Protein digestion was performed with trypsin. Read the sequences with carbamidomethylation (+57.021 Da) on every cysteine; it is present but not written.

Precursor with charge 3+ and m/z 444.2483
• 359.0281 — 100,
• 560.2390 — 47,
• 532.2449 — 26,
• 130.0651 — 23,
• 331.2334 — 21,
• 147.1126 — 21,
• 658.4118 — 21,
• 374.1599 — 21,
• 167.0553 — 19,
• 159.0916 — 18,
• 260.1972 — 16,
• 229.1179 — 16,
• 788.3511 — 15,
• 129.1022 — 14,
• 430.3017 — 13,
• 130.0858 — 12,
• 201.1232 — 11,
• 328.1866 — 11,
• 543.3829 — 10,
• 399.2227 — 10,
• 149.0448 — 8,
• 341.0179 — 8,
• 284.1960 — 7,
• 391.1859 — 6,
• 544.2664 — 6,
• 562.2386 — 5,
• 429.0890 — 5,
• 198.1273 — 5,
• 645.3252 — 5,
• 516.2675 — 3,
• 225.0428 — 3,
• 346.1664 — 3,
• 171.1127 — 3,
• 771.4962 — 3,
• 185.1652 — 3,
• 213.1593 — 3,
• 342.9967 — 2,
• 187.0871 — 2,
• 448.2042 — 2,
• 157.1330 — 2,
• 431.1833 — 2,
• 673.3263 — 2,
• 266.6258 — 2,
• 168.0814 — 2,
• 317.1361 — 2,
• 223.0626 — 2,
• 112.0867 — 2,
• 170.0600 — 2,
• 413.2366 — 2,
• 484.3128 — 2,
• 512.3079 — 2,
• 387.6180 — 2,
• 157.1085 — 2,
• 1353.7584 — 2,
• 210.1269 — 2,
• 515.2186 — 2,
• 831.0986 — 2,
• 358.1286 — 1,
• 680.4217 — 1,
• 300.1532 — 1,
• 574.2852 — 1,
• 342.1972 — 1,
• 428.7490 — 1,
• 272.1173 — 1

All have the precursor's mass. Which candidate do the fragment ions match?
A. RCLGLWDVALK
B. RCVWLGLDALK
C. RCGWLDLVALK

Option: C; peptide: RCGWLDLVALK.

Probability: 0.99
Peak identities:
  112.0867 imm. R-NH3
  129.1022 y1-H2O
  130.0858 y1-NH3
  147.1126 y1
  159.0916 imm. W
  260.1972 y2
  284.1960 LVA internal
  317.1361 b2
  328.1866 DLV internal
  331.2334 y3
  342.1972 LDL internal
  346.1664 a3
  374.1599 b3
  399.2227 DLVA internal
  430.3017 y4
  532.2449 a4
  543.3829 y5
  560.2390 b4
  645.3252 a5
  658.4118 y6
  673.3263 b5
  771.4962 y7
  788.3511 b6